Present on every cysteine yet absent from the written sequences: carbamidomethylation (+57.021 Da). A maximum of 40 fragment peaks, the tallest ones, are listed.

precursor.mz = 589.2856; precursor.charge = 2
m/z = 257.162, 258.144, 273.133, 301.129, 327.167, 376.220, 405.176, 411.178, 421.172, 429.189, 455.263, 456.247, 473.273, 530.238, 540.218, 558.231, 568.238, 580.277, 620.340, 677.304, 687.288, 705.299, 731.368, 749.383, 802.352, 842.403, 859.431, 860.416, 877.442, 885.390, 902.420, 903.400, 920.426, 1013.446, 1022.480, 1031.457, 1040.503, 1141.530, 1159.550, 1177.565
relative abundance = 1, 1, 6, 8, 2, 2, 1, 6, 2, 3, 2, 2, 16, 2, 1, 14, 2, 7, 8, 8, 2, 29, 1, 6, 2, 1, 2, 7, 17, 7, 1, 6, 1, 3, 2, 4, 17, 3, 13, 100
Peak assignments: 1177.565 precursor+; 705.299 b5+; 1040.503 y8+; 877.442 y7+; 473.273 y4+; 558.231 b4+; 677.304 a5+; 620.340 y5+; 301.129 b2+; 580.277 precursor-H2O++; 885.390 b7-H2O+; 860.416 y7-NH3+; 903.400 b7+; 411.178 b3-H2O+; 273.133 a2+; 749.383 y6+; 1031.457 b8+; 429.189 b3+; 1013.446 b8-H2O+; 455.263 y4-H2O+; 802.352 b6+; 859.431 y7-H2O+; 456.247 y4-NH3+; 530.238 a4+; 327.167 internal PTQ; 376.220 y3+; 421.172 internal YQE; 687.288 b5-H2O+; 568.238 internal YQEF; 540.218 b4-H2O+; 258.144 y2-NH3+; 405.176 internal QEF; 731.368 y6-H2O+; 257.162 y2-H2O+
Call: HYQEFPTQK
How sure: 0.99
Mods: none
Monoisotopic mass: 1176.5564 Da
Mass error: +0.2 ppm
Cleavages seen: 8 of 8
Residues whose order the peaks leave open: none

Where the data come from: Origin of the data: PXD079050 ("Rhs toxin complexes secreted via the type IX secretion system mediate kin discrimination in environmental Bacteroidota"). Sample from Chryseobacterium nematophagum. Sample details: material: culture supernatant (secreted proteins); genotype: wild type; time: overnight culture; extract: TCA precipitation. Protease used: trypsin. These spectra were measured on timsTOF HT.